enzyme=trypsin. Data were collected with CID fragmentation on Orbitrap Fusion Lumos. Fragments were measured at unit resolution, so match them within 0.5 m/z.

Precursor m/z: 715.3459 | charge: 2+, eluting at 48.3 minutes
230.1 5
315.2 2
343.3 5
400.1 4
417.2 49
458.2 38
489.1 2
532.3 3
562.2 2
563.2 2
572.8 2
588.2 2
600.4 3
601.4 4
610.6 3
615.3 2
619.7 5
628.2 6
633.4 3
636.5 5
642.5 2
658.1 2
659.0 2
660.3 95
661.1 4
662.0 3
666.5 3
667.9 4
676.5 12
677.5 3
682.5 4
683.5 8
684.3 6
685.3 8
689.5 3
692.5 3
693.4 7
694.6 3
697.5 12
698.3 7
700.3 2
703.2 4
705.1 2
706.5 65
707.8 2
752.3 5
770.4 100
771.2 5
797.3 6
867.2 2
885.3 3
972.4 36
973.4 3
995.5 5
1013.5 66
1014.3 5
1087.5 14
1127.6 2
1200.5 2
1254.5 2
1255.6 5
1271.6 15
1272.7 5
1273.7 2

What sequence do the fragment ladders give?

Precursor m/z 715.3459 at 2+ works out to 1428.677 Da neutral mass.

Starting from water plus a proton (19.018), the y series reads from the C-terminus:
y(n) 417.2: +398.2 = a gap, not read here
y(n) 532.3: +115.1 = D
y(n) 633.4: +101.1 = T
y(n) 770.4: +137.0 = H
y(n) 885.3: +114.9 = D
y(n) 972.4: +87.1 = S
y(n) 1087.5: +115.1 = D
Beyond the last y ion, up to the whole peptide (MH+): 342.2 = L/I with the terminal +229.16

Take a proton (1.007) as the start and read the b series from the N-terminus:
b1 343.3: +342.3 = L/I with the terminal +229.16
b2 458.2: +114.9 = D
b4 660.3: +202.1 = a gap that could be A + M, or D + S, or T + T
b(n) 1013.5: +353.2 = a gap, not read here
b(n) 1127.6: +114.1 = N
b(n) 1255.6: +128.0 = Q
Remaining mass between the last b ion and MH+ - H2O: 156.1 = R

The peptide matched here is [+229.1629]-IDSDHTDNQR; its mass is calculated as 1428.680 Da. These steps cannot tell L from I.

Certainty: confident
Annotation: y3+ at 417.2, y4+ at 532.3, y5+ at 633.4, y6+ at 770.4, y7+ at 885.3, y8+ at 972.4, y9+ at 1087.5, b1+ at 343.3, b2+ at 458.2, b4+ at 660.3, b7+ at 1013.5, b8+ at 1127.6, b9+ at 1255.6, y3-NH3+ at 400.1, y5-H2O+ at 615.3, y6-H2O+ at 752.3, b7-H2O+ at 995.5, a1+ at 315.2, p-H2O++ at 706.5, b4+ isotope at 661.1, y6+ isotope at 771.2, y8+ isotope at 973.4